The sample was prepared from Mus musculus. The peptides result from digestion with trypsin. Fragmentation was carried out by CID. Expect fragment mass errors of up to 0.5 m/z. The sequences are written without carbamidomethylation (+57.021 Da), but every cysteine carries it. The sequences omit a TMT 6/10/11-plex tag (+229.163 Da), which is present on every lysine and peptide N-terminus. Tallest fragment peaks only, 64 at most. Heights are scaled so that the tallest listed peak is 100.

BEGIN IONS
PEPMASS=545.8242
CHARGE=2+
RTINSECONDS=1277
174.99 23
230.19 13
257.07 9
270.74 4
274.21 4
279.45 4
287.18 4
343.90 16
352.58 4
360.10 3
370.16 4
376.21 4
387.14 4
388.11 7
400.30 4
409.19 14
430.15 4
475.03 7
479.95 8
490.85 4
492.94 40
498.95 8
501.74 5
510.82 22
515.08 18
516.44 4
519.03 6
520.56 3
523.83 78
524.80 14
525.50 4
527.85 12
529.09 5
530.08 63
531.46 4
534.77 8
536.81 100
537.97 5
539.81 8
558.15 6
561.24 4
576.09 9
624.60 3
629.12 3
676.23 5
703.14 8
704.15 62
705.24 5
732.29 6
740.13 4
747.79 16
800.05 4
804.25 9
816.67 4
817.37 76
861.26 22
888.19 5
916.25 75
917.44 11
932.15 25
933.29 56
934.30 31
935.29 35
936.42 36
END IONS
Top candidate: GTSTQLVR, probability 0.99
Mods: only the fixed ones
Chemical formula: C43[13C]4H84N13[15N]O15
Calculated monoisotopic mass: 1089.6345 Da
Precursor mass error: -0.6 ppm
From protein: Cell cycle progression protein 1 (Ccpg1, Q640L3)
Measured neutral mass: 1089.634 Da
What each peak is: y1 174.99 | y3 387.14 | y4 515.08 | y6 703.14 | y7 804.25 | b1 287.18 | b2 388.11 | b3 475.03 | b4 576.09 | b5 704.15 | b6 817.37 | b7 916.25 | y2-NH3 257.07 | b4-H2O 558.15 | a2 360.10 | a5 676.23 | p-H2O^2 536.81 | b5 isotope 705.24 | b7 isotope 917.44